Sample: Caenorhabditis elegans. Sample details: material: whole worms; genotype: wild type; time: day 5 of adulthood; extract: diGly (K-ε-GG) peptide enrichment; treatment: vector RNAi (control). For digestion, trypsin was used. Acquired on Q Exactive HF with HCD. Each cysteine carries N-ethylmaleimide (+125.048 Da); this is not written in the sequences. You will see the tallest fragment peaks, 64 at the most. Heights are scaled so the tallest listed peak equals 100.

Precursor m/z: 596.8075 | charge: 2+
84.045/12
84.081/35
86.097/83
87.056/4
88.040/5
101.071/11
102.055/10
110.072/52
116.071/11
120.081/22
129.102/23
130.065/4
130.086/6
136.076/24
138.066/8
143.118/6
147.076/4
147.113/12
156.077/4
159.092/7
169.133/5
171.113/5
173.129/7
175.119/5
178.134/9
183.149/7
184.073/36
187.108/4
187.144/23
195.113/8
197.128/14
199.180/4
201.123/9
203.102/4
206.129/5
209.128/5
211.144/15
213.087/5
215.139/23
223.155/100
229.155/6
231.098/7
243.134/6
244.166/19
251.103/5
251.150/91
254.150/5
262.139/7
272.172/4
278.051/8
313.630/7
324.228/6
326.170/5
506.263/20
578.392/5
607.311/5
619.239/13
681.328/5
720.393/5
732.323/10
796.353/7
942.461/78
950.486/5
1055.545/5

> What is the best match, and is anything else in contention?
HLPLLCEDK [99%]

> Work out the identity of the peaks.
| m/z | ion |
|---|---|
| 84.05 | immonium E-H2O |
| 84.08 | immonium K-NH3 |
| 86.10 | immonium L/I |
| 88.04 | immonium D |
| 102.06 | immonium E |
| 110.07 | immonium H |
| 129.10 | y1-H2O |
| 130.09 | y1-NH3 |
| 147.11 | y1 |
| 183.15 | internal-LP-CO |
| 211.14 | internal-LP |
| 223.16 | a2 |
| 251.15 | b2 |
| 262.14 | y2 |
| 324.23 | internal-LPL |
| 619.24 | y4 |
| 681.33 | internal-PLLCE |
| 732.32 | y5 |
| 796.35 | internal-PLLCED |
| 942.46 | y7 |
| 1055.55 | y8 |